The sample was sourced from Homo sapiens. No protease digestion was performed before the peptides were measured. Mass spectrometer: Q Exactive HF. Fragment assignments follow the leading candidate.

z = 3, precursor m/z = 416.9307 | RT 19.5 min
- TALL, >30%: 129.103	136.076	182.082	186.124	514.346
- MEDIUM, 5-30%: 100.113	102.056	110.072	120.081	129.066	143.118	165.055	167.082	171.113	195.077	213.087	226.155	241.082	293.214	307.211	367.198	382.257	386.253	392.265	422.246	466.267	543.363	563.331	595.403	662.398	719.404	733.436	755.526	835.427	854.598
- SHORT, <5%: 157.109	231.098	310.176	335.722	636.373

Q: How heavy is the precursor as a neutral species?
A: 1247.770 Da, which is the difference m/z − 1.00728 multiplied by 3.

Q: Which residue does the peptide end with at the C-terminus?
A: Tyrosine [Y].

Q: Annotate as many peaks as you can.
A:
| m/z | ion |
|---|---|
| 182.082 | y1 +Y |
| 310.176 | y2 +K |
| 367.198 | y3 +G |
| 466.267 | y4 +V |
| 636.373 | y6 +GI |
| 386.253 | b3 +RTK |
| 514.346 | b4 +K |
| 307.211 | b5++ +V |
| 335.722 | b6++ +G |
| 392.265 | b7++ +I |
| 595.403 | b5-H2O |
| 136.076 | Imm-Y |

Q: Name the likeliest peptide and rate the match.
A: RTKKVGIVGKY
Confidence: firm, 99%

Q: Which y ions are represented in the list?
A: y1, y2, y3, y4 and y6.

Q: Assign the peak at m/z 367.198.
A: The peak at m/z 367.198 is the ion y3, which here means the last 3 residues (GKY), charge 1+.

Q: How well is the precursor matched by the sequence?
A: Expected m/z 416.9311; deviation -0.9 ppm.

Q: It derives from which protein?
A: Large ribosomal subunit protein eL43 (RPL37A, P61513), residues 4 to 14.